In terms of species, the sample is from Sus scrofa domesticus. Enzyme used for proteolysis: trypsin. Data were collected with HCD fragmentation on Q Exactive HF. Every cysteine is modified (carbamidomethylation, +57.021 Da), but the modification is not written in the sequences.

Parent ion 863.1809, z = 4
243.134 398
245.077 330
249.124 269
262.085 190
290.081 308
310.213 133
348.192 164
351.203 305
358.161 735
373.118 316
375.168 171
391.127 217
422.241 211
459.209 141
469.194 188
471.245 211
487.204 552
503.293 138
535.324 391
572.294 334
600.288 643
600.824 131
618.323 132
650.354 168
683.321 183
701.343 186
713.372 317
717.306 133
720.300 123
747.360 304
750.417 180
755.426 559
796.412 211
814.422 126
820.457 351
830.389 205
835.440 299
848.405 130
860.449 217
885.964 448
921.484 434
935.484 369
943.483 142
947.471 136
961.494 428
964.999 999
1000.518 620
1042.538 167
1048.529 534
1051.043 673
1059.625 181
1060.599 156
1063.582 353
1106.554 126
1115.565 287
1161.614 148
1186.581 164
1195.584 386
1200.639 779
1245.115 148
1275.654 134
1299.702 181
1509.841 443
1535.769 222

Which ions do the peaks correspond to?
351.203 (y3 +GFK), 422.241 (y4 +A), 535.324 (y5 +L), 650.354 (y6 +D), 820.457 (y8 +GI), 935.484 (y9 +D), 1063.582 (y10 +K), 1200.639 (y11 +H), 600.824 (y11++), 1299.702 (y12 +V), 1509.841 (y14 +PL), 755.426 (y14++), 835.440 (y15++ +C), 885.964 (y16++ +T), 921.484 (y17++ +A), 964.999 (y18++ +S), 1000.518 (y19++ +A), 1051.043 (y20++ +T), 1115.565 (y21++ +E), 1195.584 (y22++ +C), 1245.115 (y23++ +V), 243.134 (b2 +IE), 358.161 (b3 +D), 487.204 (b4 +E), 600.288 (b5 +L), 713.372 (b6 +I), 814.422 (b7 +T), 961.494 (b8 +F), 1106.554 (y21-H2O++), 1186.581 (y22-H2O++), 469.194 (b4-H2O), 796.412 (b7-H2O), 943.483 (b8-H2O), 1042.538 (b9-H2O), 459.209 (a4), 572.294 (a5), 245.077 (int. ED), 249.124 (int. TF), 262.085 (int. TC), 290.081 (int. CE), 310.213 (int. PLV), 348.192 (int. TFV), 373.118 (int. CET-H2O), 391.127 (int. CET), 471.245 (int. DELI)

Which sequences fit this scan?
IEDELITFVCETASATCPLVHKDGIDLAGFK 99%
Probable co-eluting peptide: QLTTLGIQLSPYNLSTLEDLNTR, charge 3, m/z 864.13; its peaks: 503.293 (y4), 618.323 (y5), 747.360 (y6), 860.449 (y7), 1048.529 (y9), 1161.614 (y10), 1275.654 (y11), 1535.769 (y13)